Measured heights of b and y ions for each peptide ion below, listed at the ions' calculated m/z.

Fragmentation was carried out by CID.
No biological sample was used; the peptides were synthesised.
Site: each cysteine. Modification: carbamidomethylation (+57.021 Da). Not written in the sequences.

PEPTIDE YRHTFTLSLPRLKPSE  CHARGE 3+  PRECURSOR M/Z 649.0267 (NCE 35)
1488.842 = 0.1 [y13]
1485.833 = 0.1 [b12]
1387.794 = 0.4 [y12]
1240.726 = 1.1 [y11]
1216.647 = 0.1 [b10]
1139.678 = 1.3 [y10]
1119.595 = 2.8 [b9]
1026.594 = 7.5 [y9]
1006.510 = 2.7 [b8]
939.562 = 2.7 [y8]
919.478 = 2.3 [b7]
899.510 = 10.2 [b15²⁺]
891.505 = 2.5 [y15²⁺]
855.994 = 2.9 [b14²⁺]
826.478 = 24.1 [y7]
813.454 = 4.9 [y14²⁺]
807.467 = 100.0 [b13²⁺]
806.394 = 4.4 [b6]
744.925 = 4.0 [y13²⁺]
743.420 = 4.1 [b12²⁺]
729.425 = 3.9 [y6]
705.347 = 4.9 [b5]
694.401 = 2.3 [y12²⁺]
686.878 = 3.7 [b11²⁺]
620.867 = 2.5 [y11²⁺]
608.827 = 2.6 [b10²⁺]
573.324 = 2.2 [y5]
570.343 = 2.1 [y10²⁺]
560.301 = 3.7 [b9²⁺]
558.278 = 3.3 [b4]
503.759 = 8.1 [b8²⁺]
470.285 = 2.6 [y8²⁺]
460.243 = 5.4 [b7²⁺]
460.240 = 5.4 [y4]
457.231 = 1.6 [b3]
413.743 = 4.1 [y7²⁺]
403.701 = 5.6 [b6²⁺]
365.216 = 0.2 [y6²⁺]
353.177 = 2.3 [b5²⁺]
332.145 = 10.2 [y3]
320.172 = 2.7 [b2]
287.166 = 0.3 [y5²⁺]
279.643 = 0.4 [b4²⁺]
235.092 = 2.1 [y2]
229.119 = 0.3 [b3²⁺]

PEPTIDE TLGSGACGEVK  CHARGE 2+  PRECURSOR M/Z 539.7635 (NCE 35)
977.472 = 0.5 [y10]
932.414 = 9.9 [b10]
864.388 = 100.0 [y9]
833.346 = 5.0 [b9]
807.367 = 7.3 [y8]
720.334 = 18.2 [y7]
704.303 = 4.3 [b8]
663.313 = 4.9 [y6]
647.282 = 1.5 [b7]
592.276 = 6.4 [y5]
489.240 = 12.1 [y10²⁺]
487.251 = 3.5 [b6]
432.698 = 11.2 [y9²⁺]
432.245 = 5.7 [y4]
404.187 = 1.3 [y8²⁺]
375.224 = 13.4 [y3]
360.671 = 0.7 [y7²⁺]
359.193 = 4.8 [b4]
332.160 = 0.7 [y6²⁺]
272.160 = 4.4 [b3]
246.181 = 4.0 [y2]
215.139 = 27.4 [b2]

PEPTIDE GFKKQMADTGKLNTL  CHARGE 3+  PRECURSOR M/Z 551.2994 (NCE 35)
1319.699 = 0.1 [y12]
1192.614 = 0.5 [b11]
1191.604 = 0.1 [y11]
1064.519 = 1.5 [b10]
1063.545 = 1.2 [y10]
1007.498 = 0.7 [b9]
932.505 = 14.2 [y9]
906.450 = 8.5 [b8]
861.468 = 52.9 [y8]
791.423 = 8.5 [b7]
760.898 = 97.9 [b14²⁺]
746.441 = 58.2 [y7]
724.401 = 69.3 [y13²⁺]
720.386 = 7.9 [b6]
710.374 = 62.6 [b13²⁺]
660.353 = 43.1 [y12²⁺]
653.353 = 23.1 [b12²⁺]
645.393 = 46.7 [y6]
596.811 = 20.3 [b11²⁺]
589.346 = 13.0 [b5]
588.372 = 15.1 [y5]
532.763 = 16.5 [b10²⁺]
532.276 = 16.5 [y10²⁺]
504.253 = 19.8 [b9²⁺]
461.287 = 6.0 [b4]
460.277 = 5.1 [y4]
453.729 = 100.0 [b8²⁺]
431.237 = 3.5 [y8²⁺]
396.215 = 28.3 [b7²⁺]
373.724 = 5.1 [y7²⁺]
360.697 = 5.3 [b6²⁺]
347.193 = 2.7 [y3]
333.192 = 3.1 [b3]
295.176 = 2.6 [b5²⁺]
233.150 = 14.9 [y2]
231.147 = 1.0 [b4²⁺]
205.097 = 7.4 [b2]
167.100 = 1.2 [b3²⁺]

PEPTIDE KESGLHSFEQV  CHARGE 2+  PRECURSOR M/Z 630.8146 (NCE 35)
1143.543 = 1.3 [b10]
1132.527 = 9.9 [y10]
1015.484 = 33.2 [b9]
1003.484 = 11.4 [y9]
916.452 = 3.1 [y8]
886.442 = 23.0 [b8]
859.431 = 2.7 [y7]
746.347 = 23.3 [y6]
739.373 = 14.1 [b7]
652.341 = 38.5 [b6]
609.288 = 17.9 [y5]
572.275 = 100.0 [b10²⁺]
522.256 = 5.7 [y4]
515.282 = 18.0 [b5]
508.246 = 12.1 [b9²⁺]
502.246 = 1.0 [y9²⁺]
443.725 = 3.4 [b8²⁺]
430.219 = 1.6 [y7²⁺]
402.198 = 1.7 [b4]
375.187 = 3.7 [y3]
370.190 = 0.7 [b7²⁺]
345.177 = 2.7 [b3]
258.145 = 7.1 [b2]
246.145 = 8.2 [y2]

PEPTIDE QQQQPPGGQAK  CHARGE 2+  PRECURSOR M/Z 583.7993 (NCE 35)
1038.533 = 1.0 [y10]
1020.486 = 1.7 [b10]
910.474 = 7.3 [y9]
821.390 = 0.9 [b8]
782.416 = 6.6 [y8]
707.347 = 0.9 [b6]
654.357 = 100.0 [y7]
557.304 = 13.4 [y6]
519.770 = 7.1 [y10²⁺]
513.242 = 12.8 [b4]
455.741 = 1.0 [y9²⁺]
403.230 = 0.9 [y4]
385.183 = 5.8 [b3]
327.682 = 0.4 [y7²⁺]
257.124 = 10.5 [b2]
230.629 = 0.6 [y5²⁺]

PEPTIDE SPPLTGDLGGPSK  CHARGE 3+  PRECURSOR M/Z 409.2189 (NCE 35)
895.452 = 0.2 [b10]
838.430 = 3.1 [b9]
831.421 = 0.4 [y9]
781.409 = 5.5 [b8]
730.373 = 3.6 [y8]
673.352 = 1.9 [y7]
668.325 = 78.6 [b7]
569.809 = 2.4 [y12²⁺]
558.325 = 8.4 [y6]
553.298 = 3.4 [b6]
521.282 = 52.9 [y11²⁺]
496.277 = 8.9 [b5]
472.756 = 1.5 [y10²⁺]
445.241 = 100.0 [y5]
416.214 = 2.0 [y9²⁺]
395.229 = 17.6 [b4]
388.219 = 31.9 [y4]
365.690 = 14.5 [y8²⁺]
337.179 = 5.5 [y7²⁺]
331.198 = 25.3 [y3]
282.145 = 1.5 [b3]
279.666 = 11.7 [y6²⁺]
234.145 = 3.6 [y2]
223.124 = 12.4 [y5²⁺]
194.613 = 10.6 [y4²⁺]
185.092 = 11.7 [b2]
166.102 = 1.9 [y3²⁺]
147.113 = 2.6 [y1]

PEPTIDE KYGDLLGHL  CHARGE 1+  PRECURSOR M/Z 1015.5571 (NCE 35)
887.462 = 29.4 [y8]
884.462 = 100.0 [b8]
747.404 = 26.8 [b7]
724.399 = 21.0 [y7]
690.382 = 28.8 [b6]
667.377 = 4.0 [y6]
577.298 = 6.4 [b5]
552.350 = 20.3 [y5]
464.214 = 3.1 [b4]
439.266 = 5.1 [y4]
349.187 = 1.2 [b3]
326.182 = 3.4 [y3]
292.166 = 0.2 [b2]

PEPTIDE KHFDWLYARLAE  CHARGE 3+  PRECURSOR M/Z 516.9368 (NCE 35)
1283.642 = 0.1 [y10]
1136.573 = 0.3 [y9]
1061.520 = 0.1 [b8]
1021.547 = 0.6 [y8]
990.483 = 0.8 [b7]
835.467 = 4.6 [y7]
827.420 = 20.8 [b6]
722.383 = 100.0 [y6]
714.336 = 9.3 [b5]
710.854 = 7.4 [y11²⁺]
701.375 = 48.2 [b11²⁺]
665.856 = 10.2 [b10²⁺]
642.325 = 3.4 [y10²⁺]
609.314 = 4.0 [b9²⁺]
568.790 = 0.9 [y9²⁺]
559.320 = 53.0 [y5]
531.264 = 4.7 [b8²⁺]
528.257 = 7.0 [b4]
511.277 = 0.1 [y8²⁺]
495.745 = 24.7 [b7²⁺]
488.283 = 12.2 [y4]
418.237 = 4.4 [y7²⁺]
414.214 = 61.5 [b6²⁺]
413.230 = 3.0 [b3]
361.695 = 0.6 [y6²⁺]
357.672 = 5.7 [b5²⁺]
332.182 = 1.1 [y3]
280.164 = 1.1 [y5²⁺]
266.161 = 2.1 [b2]
264.632 = 1.5 [b4²⁺]
219.098 = 2.5 [y2]
207.118 = 1.0 [b3²⁺]
148.060 = 1.4 [y1]

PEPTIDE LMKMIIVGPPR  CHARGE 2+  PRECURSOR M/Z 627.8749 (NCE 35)
1141.658 = 2.1 [y10]
1080.631 = 5.7 [b10]
1010.618 = 15.8 [y9]
983.578 = 4.9 [b9]
886.525 = 71.5 [b8]
882.523 = 76.7 [y8]
829.504 = 49.5 [b7]
751.482 = 59.4 [y7]
730.435 = 31.3 [b6]
638.398 = 57.8 [y6]
617.351 = 35.3 [b5]
571.333 = 100.0 [y10²⁺]
525.314 = 70.9 [y5]
505.813 = 89.4 [y9²⁺]
504.267 = 29.1 [b4]
492.293 = 4.6 [b9²⁺]
426.246 = 80.8 [y4]
415.256 = 6.1 [b7²⁺]
376.245 = 7.4 [y7²⁺]
373.227 = 17.5 [b3]
369.224 = 95.0 [y3]
309.179 = 3.2 [b5²⁺]
272.172 = 30.7 [y2]
263.161 = 4.7 [y5²⁺]
245.132 = 7.6 [b2]